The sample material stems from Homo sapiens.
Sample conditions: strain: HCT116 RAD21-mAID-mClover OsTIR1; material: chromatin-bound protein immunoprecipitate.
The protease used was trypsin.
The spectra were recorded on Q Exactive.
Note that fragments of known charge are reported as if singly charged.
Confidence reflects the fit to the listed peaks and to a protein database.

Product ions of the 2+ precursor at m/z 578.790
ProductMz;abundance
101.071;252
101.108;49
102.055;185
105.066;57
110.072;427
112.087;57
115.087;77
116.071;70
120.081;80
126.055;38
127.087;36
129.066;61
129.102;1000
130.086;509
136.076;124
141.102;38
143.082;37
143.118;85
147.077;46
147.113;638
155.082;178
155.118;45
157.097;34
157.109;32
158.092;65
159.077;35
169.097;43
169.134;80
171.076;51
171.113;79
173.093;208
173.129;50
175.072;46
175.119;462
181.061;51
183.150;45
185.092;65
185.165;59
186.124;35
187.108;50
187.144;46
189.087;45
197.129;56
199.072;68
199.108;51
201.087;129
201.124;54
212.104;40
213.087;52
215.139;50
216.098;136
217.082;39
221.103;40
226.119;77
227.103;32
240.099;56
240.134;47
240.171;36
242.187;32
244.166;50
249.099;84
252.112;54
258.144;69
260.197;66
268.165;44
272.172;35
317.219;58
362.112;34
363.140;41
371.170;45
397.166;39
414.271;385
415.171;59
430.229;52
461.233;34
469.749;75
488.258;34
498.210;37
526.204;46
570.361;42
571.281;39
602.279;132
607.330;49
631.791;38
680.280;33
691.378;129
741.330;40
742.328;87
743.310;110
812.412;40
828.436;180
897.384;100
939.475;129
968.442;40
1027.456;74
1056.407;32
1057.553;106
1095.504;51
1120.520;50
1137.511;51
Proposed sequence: AEQHNYPGIK (confidence 99%)
Modified residues: none
Calculated mass: 1155.5673 Da
Backbone bonds with an ion: 7 of 9
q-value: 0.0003
Organism: Homo sapiens
Stretches of unproven order: A1-E2, N5-Y6
Fragment assignments: y1 at 147.11, y2 at 260.20, y3 at 317.22, y4 at 414.27, y6 at 691.38, y7 at 828.44, b2 at 201.09, b6 at 743.31, b8 at 897.38, y1-H2O at 129.10, y1-NH3 at 130.09, y2-H2O at 242.19, y8-NH3 at 939.48, a2 at 173.09, internal PGI at 268.17, internal HNY at 415.17, imm(Q) at 101.07, imm(K) at 101.11, imm(E) at 102.06, imm(H) at 110.07, imm(Y) at 136.08